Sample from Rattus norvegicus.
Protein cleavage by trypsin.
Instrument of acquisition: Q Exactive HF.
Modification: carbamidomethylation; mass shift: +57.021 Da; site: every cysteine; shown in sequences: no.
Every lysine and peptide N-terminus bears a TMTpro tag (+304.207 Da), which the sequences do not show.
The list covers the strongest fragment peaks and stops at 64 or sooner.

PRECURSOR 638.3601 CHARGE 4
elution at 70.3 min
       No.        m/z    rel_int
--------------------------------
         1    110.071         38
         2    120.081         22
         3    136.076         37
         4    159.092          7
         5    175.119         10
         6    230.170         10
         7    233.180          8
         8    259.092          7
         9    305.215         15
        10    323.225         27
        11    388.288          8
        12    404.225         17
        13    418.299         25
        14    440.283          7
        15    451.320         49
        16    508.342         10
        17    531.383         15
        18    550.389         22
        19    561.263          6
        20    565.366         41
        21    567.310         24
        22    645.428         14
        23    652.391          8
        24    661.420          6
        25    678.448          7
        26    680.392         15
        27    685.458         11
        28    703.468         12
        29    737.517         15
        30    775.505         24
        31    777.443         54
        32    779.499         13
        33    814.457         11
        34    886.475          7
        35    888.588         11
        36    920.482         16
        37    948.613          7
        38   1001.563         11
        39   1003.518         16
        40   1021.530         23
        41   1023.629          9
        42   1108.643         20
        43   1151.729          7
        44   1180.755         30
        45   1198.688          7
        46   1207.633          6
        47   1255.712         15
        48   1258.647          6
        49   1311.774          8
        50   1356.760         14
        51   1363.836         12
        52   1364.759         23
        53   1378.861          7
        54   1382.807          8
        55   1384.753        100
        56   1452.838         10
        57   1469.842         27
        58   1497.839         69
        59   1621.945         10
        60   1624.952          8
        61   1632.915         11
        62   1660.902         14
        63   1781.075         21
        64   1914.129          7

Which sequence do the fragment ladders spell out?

Precursor neutral mass is 2549.411 Da (m/z 638.3601, charge state 4+).

y ladder as read from the C-terminus, with water plus a proton (19.018) as the base:
y1 451.320: +432.302 = K(+304.21)
y2 565.366: +114.046 = N
y3 680.392: +115.026 = D
y4 777.443: +97.051 = P
Last y -> MH+ (whole peptide): 1772.98 = residues left unassigned

b series | from N-terminus | start H+ (1.007):
b1 737.517: +736.510 = K(+304.21) with the terminal +304.21
b3 948.613: +211.096 = perhaps N + P (order unknown)
b4 1108.643: +160.030 = C(+57.02)
b5 1255.712: +147.069 = F
b6 1384.753: +129.041 = E
b7 1497.839: +113.086 = L/I
b8 1660.902: +163.063 = Y

Between the cleavages of b 1660.902 and y 777.443, by the precursor mass: 113.08 = L/I

Result: K<gap 211.096>CFELYLPDNK, incomplete where a mass is shown. L is written for L/I.

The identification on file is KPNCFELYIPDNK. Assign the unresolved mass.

211.096 Da is PN, whose residues add up to 211.096.
Peptide mass: 2549.413 Da (calculated).

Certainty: confident
Identified fragments: 1384.75 b6; 1497.84 b7; 777.44 y4; 451.32 y1; 565.37 y2; 136.08 imm(Y); 1469.84 a7; 120.08 imm(F); 1108.64 b4; 305.22 tag ion; 680.39 y3; 737.52 b1; 1255.71 b5; 1660.90 b8; 1356.76 a6; 1632.92 a8; 948.61 b3